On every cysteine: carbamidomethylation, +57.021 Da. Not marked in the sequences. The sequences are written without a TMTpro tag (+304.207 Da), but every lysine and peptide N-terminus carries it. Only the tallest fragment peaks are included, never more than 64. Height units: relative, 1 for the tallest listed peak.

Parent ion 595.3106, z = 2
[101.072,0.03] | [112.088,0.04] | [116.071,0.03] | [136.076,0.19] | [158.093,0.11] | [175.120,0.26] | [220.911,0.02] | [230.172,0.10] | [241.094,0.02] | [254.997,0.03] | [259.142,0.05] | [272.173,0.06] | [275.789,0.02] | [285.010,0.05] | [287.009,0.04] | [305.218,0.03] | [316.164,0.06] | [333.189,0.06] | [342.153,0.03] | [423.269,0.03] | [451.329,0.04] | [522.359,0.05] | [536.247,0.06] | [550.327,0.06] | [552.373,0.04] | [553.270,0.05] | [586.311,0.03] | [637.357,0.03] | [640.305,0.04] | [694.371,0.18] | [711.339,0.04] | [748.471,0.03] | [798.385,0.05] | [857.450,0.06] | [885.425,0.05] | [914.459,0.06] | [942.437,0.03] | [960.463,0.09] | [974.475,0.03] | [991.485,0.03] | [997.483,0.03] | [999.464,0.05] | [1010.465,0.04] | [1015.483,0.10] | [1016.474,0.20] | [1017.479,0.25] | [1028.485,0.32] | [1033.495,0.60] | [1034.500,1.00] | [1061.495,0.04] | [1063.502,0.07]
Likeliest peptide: SSASGYGTR (99%)
Modified residues: only the fixed ones
Formula: C43[13C]7H81N13[15N]2O18
Theoretical neutral mass: 1188.6060 Da
Matched intensity: 29%
Bonds covered: 8 of 8
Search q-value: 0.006
Species: Mus musculus
Measured neutral mass: 1188.607 Da
Order taken from the database: none
Matched peaks: 112.088: imm(R-NH3); 136.076: imm(Y); 158.093: y1-NH3; 175.120: y1; 259.142: y2-NH3; 305.218: cleaved tag; 316.164: y3-NH3; 333.189: y3; 536.247: y5-NH3; 553.270: y5; 586.311: parent-H2O^2; 637.357: b4; 640.305: y6; 694.371: b5; 711.339: y7; 798.385: y8; 914.459: b7; 997.483: b8-H2O; 1015.483: b8

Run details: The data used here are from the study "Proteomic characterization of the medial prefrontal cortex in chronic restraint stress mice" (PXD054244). The analysed material came from Mus musculus. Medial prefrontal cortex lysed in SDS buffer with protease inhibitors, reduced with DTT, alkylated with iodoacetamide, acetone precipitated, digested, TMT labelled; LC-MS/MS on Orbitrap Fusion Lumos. Conditions of this sample: material: medial prefrontal cortex. The protein sample was treated with trypsin for digestion. Which instrument? Orbitrap Fusion Lumos.